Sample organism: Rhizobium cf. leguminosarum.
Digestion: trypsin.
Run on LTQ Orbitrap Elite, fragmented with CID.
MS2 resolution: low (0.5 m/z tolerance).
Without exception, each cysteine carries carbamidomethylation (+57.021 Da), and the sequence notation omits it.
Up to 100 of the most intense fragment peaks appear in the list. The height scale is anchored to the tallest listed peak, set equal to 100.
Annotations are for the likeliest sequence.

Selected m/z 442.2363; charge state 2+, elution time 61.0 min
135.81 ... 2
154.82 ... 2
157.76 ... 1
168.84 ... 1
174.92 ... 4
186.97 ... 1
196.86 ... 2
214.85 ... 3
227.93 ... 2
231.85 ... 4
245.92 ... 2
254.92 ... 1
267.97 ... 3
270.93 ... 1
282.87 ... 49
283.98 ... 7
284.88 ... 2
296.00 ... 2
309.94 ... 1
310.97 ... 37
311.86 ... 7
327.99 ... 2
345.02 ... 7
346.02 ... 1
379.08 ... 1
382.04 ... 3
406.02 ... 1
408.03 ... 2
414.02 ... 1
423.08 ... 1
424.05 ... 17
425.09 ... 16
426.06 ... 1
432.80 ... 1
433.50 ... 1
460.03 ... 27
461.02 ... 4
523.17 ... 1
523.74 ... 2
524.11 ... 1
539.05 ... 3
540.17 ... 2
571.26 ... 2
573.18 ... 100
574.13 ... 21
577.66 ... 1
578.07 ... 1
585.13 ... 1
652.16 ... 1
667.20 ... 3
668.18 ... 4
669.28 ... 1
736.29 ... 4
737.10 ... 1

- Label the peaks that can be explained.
  174.92: y1; 231.85: y2; 345.02: y3; 460.03: y4; 573.18: y5; 736.29: y6; 310.97: b2; 424.05: b3; 539.05: b4; 214.85: y2-NH3; 327.99: y3-NH3; 282.87: a2; 135.81: imm(Y); 461.02: y4 13C; 574.13: y5 13C; 737.10: y6 13C

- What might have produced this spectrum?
  FYLDIGR (0.99)